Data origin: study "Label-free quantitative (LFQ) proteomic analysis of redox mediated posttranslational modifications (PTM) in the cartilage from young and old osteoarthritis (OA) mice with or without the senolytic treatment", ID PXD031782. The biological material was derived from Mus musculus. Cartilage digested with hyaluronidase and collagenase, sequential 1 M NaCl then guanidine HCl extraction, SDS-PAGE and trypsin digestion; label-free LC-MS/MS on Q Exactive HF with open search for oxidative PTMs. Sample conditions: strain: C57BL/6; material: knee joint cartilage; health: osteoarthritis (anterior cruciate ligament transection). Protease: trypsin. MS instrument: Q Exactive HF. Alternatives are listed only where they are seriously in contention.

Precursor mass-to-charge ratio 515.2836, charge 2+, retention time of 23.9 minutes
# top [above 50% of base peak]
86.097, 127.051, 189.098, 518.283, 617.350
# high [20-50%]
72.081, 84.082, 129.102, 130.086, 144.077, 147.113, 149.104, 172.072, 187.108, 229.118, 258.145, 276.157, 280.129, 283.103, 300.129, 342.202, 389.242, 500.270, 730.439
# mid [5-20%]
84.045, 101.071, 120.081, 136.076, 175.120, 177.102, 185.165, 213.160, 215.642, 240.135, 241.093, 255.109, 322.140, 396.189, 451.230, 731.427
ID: [Carbamidomethyl]-NQLVEIEK [very likely]
Elemental formula: C44H76N12O16
Theoretical neutral mass: 1028.5502 Da
Explained intensity: 69%
Cleavages seen: 7 of 7
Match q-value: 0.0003
Protein: Haptoglobin (Hp, Q61646)
Location: 169-176
Protein's organism: Mus musculus
Assignments:
617.350 → y5
518.283 → y4
86.097 → L/I immonium
147.113 → y1
129.102 → y1-H2O
258.145 → y2-H2O
144.077 → a1
389.242 → y3
342.202 → internal-LVE
730.439 → y6
300.129 → b2
72.081 → V immonium
276.157 → y2
283.103 → b2-NH3
500.270 → y4-H2O
130.086 → y1-NH3
84.082 → K-NH3 immonium
172.072 → b1
229.118 → internal-VE
101.071 → Q immonium
213.160 → internal-LV
84.045 → E-H2O immonium
185.165 → internal-LV-CO
396.189 → b3-NH3